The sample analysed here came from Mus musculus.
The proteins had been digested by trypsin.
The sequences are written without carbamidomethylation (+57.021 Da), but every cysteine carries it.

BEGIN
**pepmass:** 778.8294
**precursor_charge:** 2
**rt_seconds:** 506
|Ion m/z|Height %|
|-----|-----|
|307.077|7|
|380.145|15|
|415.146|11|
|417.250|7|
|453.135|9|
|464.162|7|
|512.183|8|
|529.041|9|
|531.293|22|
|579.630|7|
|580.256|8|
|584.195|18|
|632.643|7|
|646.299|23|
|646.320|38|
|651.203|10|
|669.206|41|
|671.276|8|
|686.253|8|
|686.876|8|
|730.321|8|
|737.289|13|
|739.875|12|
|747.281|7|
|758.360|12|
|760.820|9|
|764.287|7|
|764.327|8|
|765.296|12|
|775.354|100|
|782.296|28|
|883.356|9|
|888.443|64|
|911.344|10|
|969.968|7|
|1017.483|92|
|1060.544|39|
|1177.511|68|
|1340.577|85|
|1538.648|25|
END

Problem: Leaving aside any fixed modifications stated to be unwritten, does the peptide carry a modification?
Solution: No, nothing to report.

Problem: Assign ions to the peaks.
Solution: y7 775.354, y9 1017.483, y11 1340.577, y10 1177.511, y8 888.443, b5 669.206, y6 646.320, b6 782.296, y5 531.293, b3 380.145, b7 911.344, b5-H2O 651.203, y10-H2O^2+ 580.256, y3 417.250, b6-H2O 764.287

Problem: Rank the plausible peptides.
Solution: SEYCELEDGGLER (99%)

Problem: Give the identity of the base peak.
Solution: The annotation at m/z 775.354 is y7, which stands for the last 7 residues (EDGGLER), charge 1+.